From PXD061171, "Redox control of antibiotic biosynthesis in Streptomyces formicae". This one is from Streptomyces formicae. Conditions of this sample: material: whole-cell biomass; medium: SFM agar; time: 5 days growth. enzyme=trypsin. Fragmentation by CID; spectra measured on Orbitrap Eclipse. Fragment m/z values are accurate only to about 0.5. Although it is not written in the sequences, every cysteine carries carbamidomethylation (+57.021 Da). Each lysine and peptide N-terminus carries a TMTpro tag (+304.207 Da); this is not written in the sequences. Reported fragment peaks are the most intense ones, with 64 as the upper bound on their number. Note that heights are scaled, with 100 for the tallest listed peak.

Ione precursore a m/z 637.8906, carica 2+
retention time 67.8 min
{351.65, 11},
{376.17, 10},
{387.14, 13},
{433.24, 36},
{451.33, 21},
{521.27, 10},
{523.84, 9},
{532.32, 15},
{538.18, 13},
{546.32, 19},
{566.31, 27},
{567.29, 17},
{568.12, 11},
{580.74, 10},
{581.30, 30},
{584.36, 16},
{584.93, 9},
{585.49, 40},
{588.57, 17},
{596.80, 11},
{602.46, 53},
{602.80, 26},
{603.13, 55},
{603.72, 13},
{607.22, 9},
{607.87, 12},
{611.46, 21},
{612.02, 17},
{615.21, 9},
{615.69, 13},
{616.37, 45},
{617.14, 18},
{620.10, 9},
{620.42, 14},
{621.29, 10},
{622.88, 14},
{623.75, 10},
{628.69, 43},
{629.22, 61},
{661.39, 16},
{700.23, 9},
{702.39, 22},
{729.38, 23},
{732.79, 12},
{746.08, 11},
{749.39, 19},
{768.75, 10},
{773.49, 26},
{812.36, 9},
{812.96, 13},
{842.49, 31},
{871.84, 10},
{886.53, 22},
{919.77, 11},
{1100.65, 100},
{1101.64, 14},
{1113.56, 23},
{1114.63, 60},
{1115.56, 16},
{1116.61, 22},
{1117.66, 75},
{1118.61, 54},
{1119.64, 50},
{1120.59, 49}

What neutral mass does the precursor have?
It is 1273.767 Da, since (m/z − 1.00728) × 2 gives that value.

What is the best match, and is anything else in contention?
QLGVALVDR, 99%

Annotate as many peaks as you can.
b1 at 433.24, b2 at 546.32, p-H2O 2+ at 629.22, b4 at 702.39, y7 at 729.38, b5 at 773.49, y8 at 842.49, b6 at 886.53, b8 at 1100.65, b8 M+1 at 1101.64